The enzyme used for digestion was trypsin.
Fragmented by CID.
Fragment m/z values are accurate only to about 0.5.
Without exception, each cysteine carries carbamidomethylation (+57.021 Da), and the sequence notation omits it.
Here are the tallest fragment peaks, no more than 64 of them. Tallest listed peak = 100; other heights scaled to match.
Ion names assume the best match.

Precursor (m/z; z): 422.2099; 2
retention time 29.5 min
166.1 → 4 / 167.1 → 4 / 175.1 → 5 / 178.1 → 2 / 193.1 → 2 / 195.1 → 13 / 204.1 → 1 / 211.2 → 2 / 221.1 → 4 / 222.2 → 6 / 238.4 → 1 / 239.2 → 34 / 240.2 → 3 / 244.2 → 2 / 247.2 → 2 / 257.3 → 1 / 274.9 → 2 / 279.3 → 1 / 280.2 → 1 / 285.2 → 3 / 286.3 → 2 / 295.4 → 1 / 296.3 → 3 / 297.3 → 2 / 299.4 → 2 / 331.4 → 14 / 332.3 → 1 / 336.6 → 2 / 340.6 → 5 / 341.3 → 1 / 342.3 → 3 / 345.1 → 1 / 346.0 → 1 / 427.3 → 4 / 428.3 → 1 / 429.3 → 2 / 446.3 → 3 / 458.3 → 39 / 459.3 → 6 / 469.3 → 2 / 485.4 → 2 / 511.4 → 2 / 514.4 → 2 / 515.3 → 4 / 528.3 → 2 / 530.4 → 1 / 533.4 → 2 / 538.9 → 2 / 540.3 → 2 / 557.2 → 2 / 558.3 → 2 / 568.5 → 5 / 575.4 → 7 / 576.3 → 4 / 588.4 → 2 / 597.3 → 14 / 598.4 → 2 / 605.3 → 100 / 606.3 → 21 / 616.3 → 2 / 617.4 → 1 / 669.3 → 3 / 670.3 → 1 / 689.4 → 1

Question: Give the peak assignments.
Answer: y(1) 175.1, b(2)-H2O 221.1, b(2) 239.2, y(4) 458.3, y(4) isotope 459.3, y(5) 605.3, y(5) isotope 606.3, b(6) 669.3, b(6) isotope 670.3

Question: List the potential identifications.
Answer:
1. THFGPER, probability 90%

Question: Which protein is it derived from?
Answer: Ubiquinone biosynthesis protein (B9G79_16195, A0A1Z3NC11, Bdellovibrio bacteriovorus), residues 375 to 381.